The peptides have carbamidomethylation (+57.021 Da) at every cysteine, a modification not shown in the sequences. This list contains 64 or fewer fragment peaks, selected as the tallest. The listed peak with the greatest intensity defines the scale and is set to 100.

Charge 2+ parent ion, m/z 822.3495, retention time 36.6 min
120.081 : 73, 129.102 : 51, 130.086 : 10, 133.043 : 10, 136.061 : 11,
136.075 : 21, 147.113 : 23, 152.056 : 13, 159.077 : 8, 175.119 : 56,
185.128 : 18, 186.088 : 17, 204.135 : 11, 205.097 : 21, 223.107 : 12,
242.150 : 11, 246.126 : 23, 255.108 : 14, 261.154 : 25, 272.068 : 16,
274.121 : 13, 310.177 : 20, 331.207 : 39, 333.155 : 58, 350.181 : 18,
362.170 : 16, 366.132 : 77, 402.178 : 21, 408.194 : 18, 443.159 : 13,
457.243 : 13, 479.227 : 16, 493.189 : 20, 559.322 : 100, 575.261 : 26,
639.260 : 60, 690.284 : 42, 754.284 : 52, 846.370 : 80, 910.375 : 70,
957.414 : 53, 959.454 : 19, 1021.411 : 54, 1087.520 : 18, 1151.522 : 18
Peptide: FGQCLQGVDCAM(+15.99)NK
Chance of being right: 0.99
Monoisotopic mass: 1642.6902 Da | Share of listed intensity explained: 50% | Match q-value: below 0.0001 | Order not fixed by the main ion series: F1-G2, L5-Q6, G7-V8
Matched peaks:
- y1, 147.11
- y2, 261.15
- y3, 408.19
- y4, 479.23
- y5, 639.26
- y6, 754.28
- y8, 910.38
- y10, 1151.52
- b2, 205.10
- b3, 333.16
- b4, 493.19
- y1-H2O, 129.10
- y1-NH3, 130.09
- y5-CH4SO, 575.26
- y6-CH4SO, 690.28
- y9-NH3, 1021.41
- y10-CH4SO, 1087.52
- int. QCL, 402.18
- Imm-F, 120.08
- Imm-C(cam), 133.04

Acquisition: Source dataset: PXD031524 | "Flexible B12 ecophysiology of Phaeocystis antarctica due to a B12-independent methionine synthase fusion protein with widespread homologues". Sample origin: Phaeocystis antarctica. The protein sample was treated with trypsin for digestion. Spectra from Q Exactive.